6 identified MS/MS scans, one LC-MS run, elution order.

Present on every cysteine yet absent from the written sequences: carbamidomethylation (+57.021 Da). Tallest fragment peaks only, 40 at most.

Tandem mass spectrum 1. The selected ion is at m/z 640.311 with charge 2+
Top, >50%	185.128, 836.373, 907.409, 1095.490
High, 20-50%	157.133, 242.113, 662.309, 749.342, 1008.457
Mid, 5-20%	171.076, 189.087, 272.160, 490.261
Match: LASTASSGDSEVR
Estimated confidence: 99%
Calculated monoisotopic mass: 1278.6052 Da; Intensity explained: 93%
Matched peaks: 157.13 a2+ | 171.08 int(ST-H2O) | 185.13 b2+ | 189.09 int(ST) | 272.16 b3+ | 490.26 y4+ | 662.31 y6+ | 749.34 y7+ | 836.37 y8+ | 907.41 y9+ | 1008.46 y10+ | 1095.49 y11+

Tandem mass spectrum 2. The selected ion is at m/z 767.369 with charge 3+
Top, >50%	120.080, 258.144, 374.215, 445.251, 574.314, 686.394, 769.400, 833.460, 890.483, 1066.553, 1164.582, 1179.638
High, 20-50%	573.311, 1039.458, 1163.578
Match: TPFYAESGGQVGDTGFLQAGAAR
Estimated confidence: 90%
Calculated monoisotopic mass: 2299.0869 Da; Intensity explained: 61%
Matched peaks: 120.08 immonium F | 374.22 y4+ | 445.25 y5+ | 573.31 y6+ | 686.39 y7+ | 833.46 y8+ | 890.48 y9+ | 1163.58 y12+ | 1164.58 y12+ 13C

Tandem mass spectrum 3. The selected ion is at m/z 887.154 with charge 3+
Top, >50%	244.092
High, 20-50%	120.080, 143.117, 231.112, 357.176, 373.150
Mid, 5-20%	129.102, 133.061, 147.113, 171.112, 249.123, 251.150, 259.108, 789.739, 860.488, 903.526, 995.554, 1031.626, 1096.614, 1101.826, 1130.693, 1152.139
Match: DQIIEAAQAGVNGYVVKPFTAQVLK
Estimated confidence: 90%
Calculated monoisotopic mass: 2658.4381 Da; Intensity explained: 70%
Matched peaks: 120.08 immonium F | 129.10 y1-H2O+ | 147.11 y1+ | 231.11 int(FT-H2O) | 244.09 b2+ | 249.12 int(FT) | 357.18 b3+ | 860.49 y16++ | 903.53 y8+ | 995.55 y19++ | 1031.63 y9+ | 1130.69 y10+ | 1152.14 y22++

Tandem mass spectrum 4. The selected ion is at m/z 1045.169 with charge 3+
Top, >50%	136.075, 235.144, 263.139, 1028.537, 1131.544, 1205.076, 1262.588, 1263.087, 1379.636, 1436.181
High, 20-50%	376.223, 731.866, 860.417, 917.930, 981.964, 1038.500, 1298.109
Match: YVLYADFWIQDQEYRDPETGEILNR
Estimated confidence: 99%
Calculated monoisotopic mass: 3132.4829 Da; Intensity explained: 100%
Matched peaks: 136.08 immonium Y | 235.14 a2+ | 263.14 b2+ | 376.22 b3+ | 731.87 y12++ | 860.42 y14++ | 917.93 y15++ | 981.96 y16++ | 1028.54 y9+ | 1038.50 y17++ | 1131.54 y18++ | 1205.08 y19++ | 1262.59 y20++ | 1263.09 y20++ 13C | 1298.11 y21++ | 1379.64 y22++ | 1436.18 y23++

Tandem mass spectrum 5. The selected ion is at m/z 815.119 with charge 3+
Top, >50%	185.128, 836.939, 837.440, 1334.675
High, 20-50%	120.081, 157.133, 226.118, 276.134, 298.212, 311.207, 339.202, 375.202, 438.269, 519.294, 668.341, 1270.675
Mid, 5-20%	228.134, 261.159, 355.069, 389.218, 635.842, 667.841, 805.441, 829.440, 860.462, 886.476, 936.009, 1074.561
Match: ALLFQVVPAGLPYDVVNQPM[Oxidation]KK
Estimated confidence: 90%
Calculated monoisotopic mass: 2442.3345 Da; Intensity explained: 84%
Matched peaks: 120.08 immonium F | 157.13 a2+ | 185.13 b2+ | 226.12 int(QP) | 228.13 int(QV) | 261.16 int(LF) | 276.13 int(FQ) | 298.21 b3+ | 339.20 int(PAGL) | 375.20 int(FQV) | 389.22 int(LFQ) | 519.29 y4+ | 635.84 y11-CH4SO++ | 667.84 y11++ | 836.94 y15++ | 837.44 y15++ 13C | 860.46 y7+ | 886.48 y16++ | 936.01 y17++ | 1074.56 y9+ | 1270.68 y11-CH4SO+ | 1334.68 y11+

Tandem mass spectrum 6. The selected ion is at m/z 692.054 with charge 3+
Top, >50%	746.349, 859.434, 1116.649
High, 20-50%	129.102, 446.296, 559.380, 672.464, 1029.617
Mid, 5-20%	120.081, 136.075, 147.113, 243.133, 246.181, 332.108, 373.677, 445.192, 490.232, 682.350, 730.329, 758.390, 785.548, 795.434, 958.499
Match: KVM[Oxidation]DAGQLVSDELIISLVK
Estimated confidence: 99%
Calculated monoisotopic mass: 2073.1391 Da; Intensity explained: 92%
Matched peaks: 129.10 y1-H2O+ | 147.11 y1+ | 243.13 int(EL) | 246.18 y2+ | 332.11 int(SDE) | 373.68 b7++ | 445.19 int(SDEL) | 446.30 y4+ | 490.23 b4+ | 559.38 y5+ | 672.46 y6+ | 682.35 b7-CH4SO+ | 746.35 b7+ | 758.39 b14++ | 785.55 y7+ | 795.43 b8-CH4SO+ | 859.43 b8+ | 958.50 b9+ | 1029.62 y9+ | 1116.65 y10+

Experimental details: Metaproteomic analysis of biological traces recovered from historical garments to identify proteins from humans, microbes and other organisms. Thirteen textile samples were analysed. Sample details: material: biological traces on historical clothing; extract: SDS-PAGE single band, trypsin digest. Proteolysis was carried out with trypsin. The instrument used was Orbitrap Astral.